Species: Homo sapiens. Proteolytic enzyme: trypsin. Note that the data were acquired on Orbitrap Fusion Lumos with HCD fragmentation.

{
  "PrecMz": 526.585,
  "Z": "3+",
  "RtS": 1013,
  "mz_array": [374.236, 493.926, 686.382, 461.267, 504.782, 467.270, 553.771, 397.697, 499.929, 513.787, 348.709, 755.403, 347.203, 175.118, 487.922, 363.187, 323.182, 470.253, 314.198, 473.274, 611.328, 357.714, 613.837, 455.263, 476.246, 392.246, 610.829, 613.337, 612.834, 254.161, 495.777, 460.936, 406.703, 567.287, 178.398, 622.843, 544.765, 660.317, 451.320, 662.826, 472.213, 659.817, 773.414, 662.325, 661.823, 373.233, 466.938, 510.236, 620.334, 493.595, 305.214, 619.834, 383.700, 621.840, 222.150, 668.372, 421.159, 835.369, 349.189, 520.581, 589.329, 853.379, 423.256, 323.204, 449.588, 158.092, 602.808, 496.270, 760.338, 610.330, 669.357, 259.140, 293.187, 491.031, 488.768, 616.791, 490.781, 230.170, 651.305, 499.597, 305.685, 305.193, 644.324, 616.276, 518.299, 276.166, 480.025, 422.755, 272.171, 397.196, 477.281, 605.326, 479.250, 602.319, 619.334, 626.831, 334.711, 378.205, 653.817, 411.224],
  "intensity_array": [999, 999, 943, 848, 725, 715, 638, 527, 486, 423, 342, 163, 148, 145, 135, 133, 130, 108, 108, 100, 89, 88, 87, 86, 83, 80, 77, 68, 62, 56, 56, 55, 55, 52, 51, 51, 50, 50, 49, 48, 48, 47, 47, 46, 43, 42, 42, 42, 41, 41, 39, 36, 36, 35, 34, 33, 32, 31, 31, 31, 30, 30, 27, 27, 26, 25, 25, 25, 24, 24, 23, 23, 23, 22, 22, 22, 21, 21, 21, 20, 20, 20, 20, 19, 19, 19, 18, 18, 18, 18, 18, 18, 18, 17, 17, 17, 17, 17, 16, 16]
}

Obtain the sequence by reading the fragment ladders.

The precursor is at m/z 526.585, its charge is 3+, and its neutral mass is 1576.733 Da.

y series read C-terminus first; origin at water plus a proton (19.018):
y1 175.118: +156.100 = R
y2 276.166: +101.048 = T
y3 347.203: +71.037 = A
y4 476.246: +129.043 = E
y5 589.329: +113.083 = L/I
y6 686.382: +97.053 = P
y7 853.379: +166.997 = S(+79.97)
From the last y ion to the whole peptide (MH+): 724.36 = an unresolved gap

The steps fix [724.36 Da]S(+79.97)PLEATR, where a mass stands for residues that they leave open. Leu and Ile weigh the same, so both are written L.

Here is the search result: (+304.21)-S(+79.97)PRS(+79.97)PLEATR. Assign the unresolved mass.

(+304.21)-S(+79.97)PR weighs 724.359, for the gap of 724.36.
Calculated mass 1576.734 Da; observed 1576.733 Da.

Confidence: 0.99
Peak labels: y1-NH3 158.092, y1 175.118, internal-PR 254.161, y2-NH3 259.140, y2 276.166, whole tag 305.214, b3-H3PO4 2+ 314.198, y3 347.203, b3 2+ 363.187, y7-H3PO4 2+ 378.205, b4-H3PO4 2+ 397.697, internal-PLEA 411.224, internal-PRS(+79.97) 421.159, b1 472.213, y4 476.246, parent-H3PO4 3+ 493.926, y9-H3PO4 2+ 504.782, parent-H2O 3+ 520.581, y9-H2O 2+ 544.765, y9 2+ 553.771, b7-H3PO4 2+ 567.287, y5 589.329, b8-H3PO4 2+ 602.808, b7 2+ 616.276, y6-H2O 668.372, y6-NH3 669.357, y6 686.382, y7-H3PO4 755.403, internal-PRS(+79.97)PLE 760.338, y7-H2O 835.369, y7 853.379